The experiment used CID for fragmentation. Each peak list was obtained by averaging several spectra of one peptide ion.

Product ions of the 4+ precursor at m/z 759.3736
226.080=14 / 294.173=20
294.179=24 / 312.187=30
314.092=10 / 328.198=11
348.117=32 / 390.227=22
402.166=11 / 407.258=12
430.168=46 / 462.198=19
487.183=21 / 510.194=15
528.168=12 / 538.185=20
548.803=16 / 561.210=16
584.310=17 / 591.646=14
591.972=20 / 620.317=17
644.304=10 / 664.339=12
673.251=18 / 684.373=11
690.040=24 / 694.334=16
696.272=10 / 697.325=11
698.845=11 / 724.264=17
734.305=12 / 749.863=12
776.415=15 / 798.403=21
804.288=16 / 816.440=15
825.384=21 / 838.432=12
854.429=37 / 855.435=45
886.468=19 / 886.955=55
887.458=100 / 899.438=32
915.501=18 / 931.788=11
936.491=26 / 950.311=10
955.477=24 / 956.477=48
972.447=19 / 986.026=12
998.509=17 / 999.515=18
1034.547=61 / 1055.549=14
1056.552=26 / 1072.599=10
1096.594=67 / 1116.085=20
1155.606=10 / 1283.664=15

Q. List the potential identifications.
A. NEWGN(+0.98)AMYPVVPGHEVVGVVTDVGHGVSK
ID confidence: highly likely, 95%
Not ruled out: none found

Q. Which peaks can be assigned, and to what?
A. y18++ iso1 = 887.458; y21++ = 1034.547; y18++ = 886.955; b3+ = 430.168; y9+ = 899.438; y19++ = 936.491; y21+++ = 690.040; y4+ = 390.227; y8+ = 798.403; b4+ = 487.183; y22++ = 1116.085; y18+++ iso1 = 591.972; b6+ = 673.251; y10+ iso1 = 999.515; y10+ = 998.509; y6+ = 584.310; b7+ = 804.288; y18+++ = 591.646; b2-H2O+ = 226.080; y17++ = 838.432; y20++ = 986.026; a3+ = 402.166; b8-NH3+ = 950.311

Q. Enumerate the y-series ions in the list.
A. y4, y6, y8, y9, y10, y17, y18, y19, y20, y21 and y22.

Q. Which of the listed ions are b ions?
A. b3, b4, b6 and b7.